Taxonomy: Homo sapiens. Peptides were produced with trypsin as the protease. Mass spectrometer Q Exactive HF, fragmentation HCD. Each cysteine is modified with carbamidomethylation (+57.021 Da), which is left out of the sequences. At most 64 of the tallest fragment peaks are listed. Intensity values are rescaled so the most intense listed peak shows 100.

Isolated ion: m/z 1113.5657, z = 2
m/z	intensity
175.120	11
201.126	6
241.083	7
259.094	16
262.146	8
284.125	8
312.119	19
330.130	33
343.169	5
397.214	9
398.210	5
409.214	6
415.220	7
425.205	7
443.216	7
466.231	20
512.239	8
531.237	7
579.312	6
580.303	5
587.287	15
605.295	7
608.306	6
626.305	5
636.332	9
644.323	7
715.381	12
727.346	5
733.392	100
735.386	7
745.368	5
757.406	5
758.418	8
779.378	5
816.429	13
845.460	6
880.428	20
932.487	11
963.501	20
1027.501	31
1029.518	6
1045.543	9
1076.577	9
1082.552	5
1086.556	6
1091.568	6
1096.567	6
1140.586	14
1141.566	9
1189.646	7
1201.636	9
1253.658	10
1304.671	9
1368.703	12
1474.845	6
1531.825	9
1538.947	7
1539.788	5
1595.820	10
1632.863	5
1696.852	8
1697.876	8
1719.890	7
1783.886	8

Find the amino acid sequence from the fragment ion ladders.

For the precursor at m/z 1113.5657 in charge state 2+, the neutral mass is 2225.117 Da.

y ladder (C-terminus first), start = water + proton (19.018):
y? 409.214: +390.196 = unidentified residues
y? 466.231: +57.017 = G
y? 579.312: +113.081 = L/I
y? 636.332: +57.020 = G
y? 733.392: +97.060 = P
y? 880.428: +147.036 = M(+15.99)
y? 1027.501: +147.073 = F
y? 1140.586: +113.085 = L/I
y? 1253.658: +113.072 = L/I
y? 1368.703: +115.045 = D
y? 1595.820: +227.117 = a gap that fits L/I + N, or Q + V (order open)
y? 1696.852: +101.032 = T
y? 1783.886: +87.034 = S
Mass difference, last y ion to MH+: 442.24 = unidentified residues

From the N-terminus, the b series, with one proton (1.007) as its origin:
b2 259.094: +258.087 = perhaps E + E
b3 330.130: +71.036 = A
b4 443.216: +113.086 = L/I

Partial sequence: <gap 258.087>ALST<gap 227.117>DLLFM[Oxidation]PGLG<gap 390.196>. Any L could be I.

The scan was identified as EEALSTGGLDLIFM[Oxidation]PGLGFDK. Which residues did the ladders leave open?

Gap 258.087 -> EE (258.085)
Gap 227.117 -> GGL (227.127)
Gap 390.196 -> FDK (390.190)
Total: 2225.093 Da calculated, 2225.117 Da from the precursor.

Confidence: 0.99
What each peak is: LS internal = 201.126; b2-H2O = 241.083; b2 = 259.094; b3-H2O = 312.119; b3 = 330.130; y3 = 409.214; a4 = 415.220; b4-H2O = 425.205; b4 = 443.216; y4 = 466.231; b5-H2O = 512.239; y5 = 579.312; PGLGFD internal = 587.287; y6 = 636.332; y7-H2O = 715.381; y7 = 733.392; y8-CH4SO = 816.429; y8 = 880.428; y9-CH4SO = 963.501; y9 = 1027.501; y10-CH4SO = 1076.577; y10 = 1140.586; y11 = 1253.658; y12 = 1368.703; y15-CH4SO = 1531.825; y15 = 1595.820; y16-CH4SO = 1632.863; y16 = 1696.852; y17 = 1783.886